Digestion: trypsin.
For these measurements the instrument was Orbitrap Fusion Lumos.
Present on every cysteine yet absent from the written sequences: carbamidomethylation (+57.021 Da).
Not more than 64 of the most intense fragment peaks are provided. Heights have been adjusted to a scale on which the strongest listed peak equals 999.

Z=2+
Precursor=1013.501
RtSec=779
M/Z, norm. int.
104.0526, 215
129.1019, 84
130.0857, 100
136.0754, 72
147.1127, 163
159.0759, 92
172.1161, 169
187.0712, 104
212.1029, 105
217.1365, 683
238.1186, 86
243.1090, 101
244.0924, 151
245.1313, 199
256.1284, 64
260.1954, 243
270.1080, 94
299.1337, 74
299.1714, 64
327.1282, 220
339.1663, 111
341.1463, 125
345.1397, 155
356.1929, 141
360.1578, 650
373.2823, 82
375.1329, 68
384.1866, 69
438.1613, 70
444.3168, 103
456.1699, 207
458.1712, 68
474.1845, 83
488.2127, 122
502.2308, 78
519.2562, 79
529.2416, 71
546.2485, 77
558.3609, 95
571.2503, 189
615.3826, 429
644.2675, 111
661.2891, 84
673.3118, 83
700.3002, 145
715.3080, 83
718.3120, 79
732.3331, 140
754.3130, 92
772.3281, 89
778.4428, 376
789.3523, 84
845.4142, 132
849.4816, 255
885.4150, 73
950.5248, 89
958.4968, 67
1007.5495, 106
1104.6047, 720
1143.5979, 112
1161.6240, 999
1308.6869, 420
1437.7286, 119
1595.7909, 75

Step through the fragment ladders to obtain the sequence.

Precursor (2+) at m/z 1013.501: neutral mass 2024.987 Da.

The y series is read from the C-terminus and starts from water plus a proton (19.018):
y1 147.1127: +128.0949 = K
y2 260.1954: +113.0827 = L/I
y3 373.2823: +113.0869 = L/I
y4 444.3168: +71.0345 = A
y5 558.3609: +114.0441 = N
y6 615.3826: +57.0217 = G
y7 778.4428: +163.0602 = Y
y8 849.4816: +71.0388 = A
y9 950.5248: +101.0432 = T
y10 1007.5495: +57.0247 = G
y11 1104.6047: +97.0552 = P
y12 1161.6240: +57.0193 = G
y13 1308.6869: +147.0629 = F
y14 1437.7286: +129.0417 = E
y16 1595.7909: +158.0623 = possibly A + S, or G + T
Going from the last y ion to the whole peptide (MH+): 430.20 = a gap of unknown composition

Starting from a proton (1.007), the b series reads from the N-terminus:
b2 245.1313: +244.1240 = possibly F + P, or L/I + M
b3 360.1578: +115.0265 = D
b ion 488.2127: +128.0549 = possibly Q, or A + G
b ion 718.3120: +230.0993 = possibly E + T, or M + V

Across the two ladders, b 360.1578 to the complement of y 1595.7909: 71.05 = A
Across the two ladders, b 488.2127 to the complement of y 1595.7909: 57.00 = G
Across the two ladders, b 488.2127 to the complement of y 1437.7286: 101.06 = T

These steps get as far as [gap 244.1240]DAGTEFGPGTAYGNALLK, leaving the gaps open. I and L are not distinguished.

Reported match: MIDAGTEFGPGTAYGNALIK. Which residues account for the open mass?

244.1240 Da is MI, whose residues add up to 244.125.
Whole peptide: calculated 2024.988 Da, measured 2024.987.

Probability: 99%
Labelled peaks:
104.0526,imm. M
129.1019,y1-18
130.0857,y1-17
136.0754,imm. Y
147.1127,y1
159.0759,GT internal
187.0712,DA internal
212.1029,GPG internal
217.1365,a2
238.1186,PGT-18 internal
243.1090,GNA internal
244.0924,DAG internal
245.1313,b2
256.1284,PGT internal
260.1954,y2
299.1714,NAL internal
345.1397,DAGT internal
356.1929,GNAL internal
360.1578,b3
373.2823,y3
444.3168,y4
488.2127,b5
558.3609,y5
571.2503,b6-18
615.3826,y6
700.3002,b7-18
718.3120,b7
778.4428,y7
849.4816,y8
950.5248,y9
1007.5495,y10
1104.6047,y11
1143.5979,y12-18
1161.6240,y12
1308.6869,y13
1437.7286,y14
1595.7909,y16